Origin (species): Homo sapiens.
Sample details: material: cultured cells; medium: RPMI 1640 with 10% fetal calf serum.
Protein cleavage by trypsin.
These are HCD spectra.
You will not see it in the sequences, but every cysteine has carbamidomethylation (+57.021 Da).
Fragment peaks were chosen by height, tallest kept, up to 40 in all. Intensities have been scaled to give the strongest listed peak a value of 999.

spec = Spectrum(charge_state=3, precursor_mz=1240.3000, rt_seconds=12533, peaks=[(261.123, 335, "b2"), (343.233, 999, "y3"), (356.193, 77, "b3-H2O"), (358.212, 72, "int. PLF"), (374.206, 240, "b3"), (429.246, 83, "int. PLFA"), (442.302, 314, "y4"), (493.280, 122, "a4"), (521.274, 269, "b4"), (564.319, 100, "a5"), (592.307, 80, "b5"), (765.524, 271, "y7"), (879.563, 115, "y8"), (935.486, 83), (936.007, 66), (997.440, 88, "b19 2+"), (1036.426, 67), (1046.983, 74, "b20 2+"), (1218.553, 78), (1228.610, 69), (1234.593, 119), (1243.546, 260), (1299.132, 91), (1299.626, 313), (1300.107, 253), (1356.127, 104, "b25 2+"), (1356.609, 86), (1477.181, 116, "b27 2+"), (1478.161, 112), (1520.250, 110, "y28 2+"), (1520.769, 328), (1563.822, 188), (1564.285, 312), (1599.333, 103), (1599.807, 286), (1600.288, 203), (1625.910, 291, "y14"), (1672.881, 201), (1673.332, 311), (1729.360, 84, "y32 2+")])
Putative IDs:
  YPLFASGSDDGSVIVCHGMVYNDLLQNPLLVPVK selected as M+1, 0.80
Precursor neutral mass: 3717.878 Da (M+1 peak)